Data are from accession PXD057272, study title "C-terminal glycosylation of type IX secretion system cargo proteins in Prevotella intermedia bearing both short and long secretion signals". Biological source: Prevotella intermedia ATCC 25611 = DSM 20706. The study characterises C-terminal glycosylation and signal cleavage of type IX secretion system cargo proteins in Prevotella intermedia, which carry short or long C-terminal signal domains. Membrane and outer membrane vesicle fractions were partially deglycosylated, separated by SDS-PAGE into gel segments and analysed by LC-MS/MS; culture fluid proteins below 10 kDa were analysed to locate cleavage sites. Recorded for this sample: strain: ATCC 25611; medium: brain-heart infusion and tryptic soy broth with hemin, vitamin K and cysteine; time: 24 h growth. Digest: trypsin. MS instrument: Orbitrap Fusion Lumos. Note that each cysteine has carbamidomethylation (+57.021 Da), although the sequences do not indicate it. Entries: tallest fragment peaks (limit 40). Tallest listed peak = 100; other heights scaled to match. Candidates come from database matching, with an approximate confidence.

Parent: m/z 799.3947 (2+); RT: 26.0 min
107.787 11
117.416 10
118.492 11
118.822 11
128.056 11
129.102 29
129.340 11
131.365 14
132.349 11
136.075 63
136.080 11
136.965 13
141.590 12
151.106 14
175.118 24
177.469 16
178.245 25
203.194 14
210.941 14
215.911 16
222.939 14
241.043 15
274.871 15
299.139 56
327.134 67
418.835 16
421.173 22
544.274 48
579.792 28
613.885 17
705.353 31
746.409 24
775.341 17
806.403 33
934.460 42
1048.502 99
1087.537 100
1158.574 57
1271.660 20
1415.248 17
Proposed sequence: YYIAPEDQSKVER
Est. probability: 90%
PTMs: none | Formula: C71H108N18O24 | Precursor mass error: -2.2 ppm | Matched intensity: 45% | Cleavages seen: 5 of 12 | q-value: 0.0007 | Residues whose order the peaks leave open: P5-D7, Q8-E12
Annotated peaks:
- 136.08: immonium Y
- 175.12: y1
- 299.14: a2
- 327.13: b2
- 544.27: y9²⁺
- 579.79: y10²⁺
- 746.41: y6
- 1087.54: y9
- 1158.57: y10
- 1271.66: y11
Probable co-eluting peptide: SSYTINQTTGEATAR (2+, m/z 800.38): y7 705.35, y8 806.40, y9 934.46, y10 1048.50